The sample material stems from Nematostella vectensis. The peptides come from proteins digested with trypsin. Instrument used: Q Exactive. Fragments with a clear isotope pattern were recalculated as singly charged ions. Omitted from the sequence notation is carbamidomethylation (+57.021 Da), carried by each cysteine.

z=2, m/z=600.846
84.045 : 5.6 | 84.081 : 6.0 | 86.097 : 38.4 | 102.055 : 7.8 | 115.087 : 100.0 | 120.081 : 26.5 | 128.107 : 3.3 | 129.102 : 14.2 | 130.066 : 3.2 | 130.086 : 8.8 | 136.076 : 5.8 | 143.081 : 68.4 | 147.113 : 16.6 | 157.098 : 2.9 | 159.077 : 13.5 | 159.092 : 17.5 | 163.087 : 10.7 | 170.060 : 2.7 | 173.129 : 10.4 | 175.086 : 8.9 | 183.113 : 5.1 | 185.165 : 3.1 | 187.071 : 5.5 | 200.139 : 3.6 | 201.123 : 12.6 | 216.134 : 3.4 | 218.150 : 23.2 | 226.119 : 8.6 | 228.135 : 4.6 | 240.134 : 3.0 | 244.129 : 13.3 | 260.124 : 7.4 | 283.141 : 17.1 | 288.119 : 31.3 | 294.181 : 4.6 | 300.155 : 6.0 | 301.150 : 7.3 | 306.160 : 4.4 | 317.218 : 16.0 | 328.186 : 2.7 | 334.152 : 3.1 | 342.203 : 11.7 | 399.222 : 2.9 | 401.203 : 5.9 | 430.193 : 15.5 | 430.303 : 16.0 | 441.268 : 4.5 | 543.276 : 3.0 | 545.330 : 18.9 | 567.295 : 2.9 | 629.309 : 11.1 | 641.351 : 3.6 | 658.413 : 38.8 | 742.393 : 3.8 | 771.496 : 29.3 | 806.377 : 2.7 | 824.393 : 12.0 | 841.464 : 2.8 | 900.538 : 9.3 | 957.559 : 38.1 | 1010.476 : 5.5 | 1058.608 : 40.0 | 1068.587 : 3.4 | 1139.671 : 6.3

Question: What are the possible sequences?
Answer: {"[Carbamyl]-VTGEILDIVAK": "probable"}

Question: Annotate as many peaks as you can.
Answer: immonium E-H2O at 84.045 | immonium K-NH3 at 84.081 | immonium L/I at 86.097 | immonium E at 102.055 | a1 at 115.087 | y1-H2O at 129.102 | y1-NH3 at 130.086 | b1 at 143.081 | y1 at 147.113 | internal-TG at 159.077 | internal-GE at 187.071 | y2-H2O at 200.139 | y2-NH3 at 201.123 | a2 at 216.134 | y2 at 218.150 | b2-H2O at 226.119 | b2 at 244.129 | b3-H2O at 283.141 | internal-TGE at 288.119 | internal-GEI at 300.155 | b3 at 301.150 | y3 at 317.218 | internal-DIV at 328.186 | internal-ILD at 342.203 | internal-DIVA at 399.222 | internal-TGEI at 401.203 | b4 at 430.193 | y4 at 430.303 | internal-LDIV at 441.268 | b5 at 543.276 | y5 at 545.330 | y6 at 658.413 | y7 at 771.496 | y8 at 900.538 | y9 at 957.559 | y10 at 1058.608

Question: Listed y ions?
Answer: y1, y2, y3, y4, y5, y6, y7, y8, y9 and y10.

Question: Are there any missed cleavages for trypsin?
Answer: Count: 0.

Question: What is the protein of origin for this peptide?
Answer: Band 7 domain-containing protein (NEMVEDRAFT_v1g160746, A7RMZ4), residues 395 to 405.